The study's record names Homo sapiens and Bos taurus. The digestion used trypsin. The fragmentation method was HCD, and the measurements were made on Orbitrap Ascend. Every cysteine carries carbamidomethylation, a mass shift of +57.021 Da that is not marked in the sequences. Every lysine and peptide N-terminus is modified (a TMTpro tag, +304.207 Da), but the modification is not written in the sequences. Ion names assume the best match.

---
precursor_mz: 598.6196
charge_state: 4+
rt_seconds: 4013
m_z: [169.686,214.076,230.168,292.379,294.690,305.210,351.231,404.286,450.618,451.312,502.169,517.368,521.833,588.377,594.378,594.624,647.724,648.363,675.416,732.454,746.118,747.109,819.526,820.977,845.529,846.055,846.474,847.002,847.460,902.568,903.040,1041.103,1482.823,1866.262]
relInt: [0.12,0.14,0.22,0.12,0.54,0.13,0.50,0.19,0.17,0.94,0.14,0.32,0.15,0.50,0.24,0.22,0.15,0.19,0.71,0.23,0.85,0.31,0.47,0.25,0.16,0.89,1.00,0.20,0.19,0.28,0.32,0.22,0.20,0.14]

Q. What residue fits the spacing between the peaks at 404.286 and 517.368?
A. With a residue mass of 113.084, leucine or isoleucine (L/I) matches the gap of 113.082.

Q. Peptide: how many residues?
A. The peptide has 13 residues.

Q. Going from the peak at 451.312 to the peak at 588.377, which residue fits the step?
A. The separation is 137.065, consistent with histidine (H) at residue mass 137.059.

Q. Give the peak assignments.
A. y2++ at 294.690, y3++ at 351.231, b1+ at 404.286, y1+ at 451.312, b2+ at 517.368, y6++ at 521.833, y2+ at 588.377, precursor-NH3++++ at 594.378, precursor-NH3++++ 13C at 594.624, b12+++ at 647.724, b7++ at 675.416, b11++ at 902.568

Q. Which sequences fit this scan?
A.
- VLVADKDLLDLHK (99%)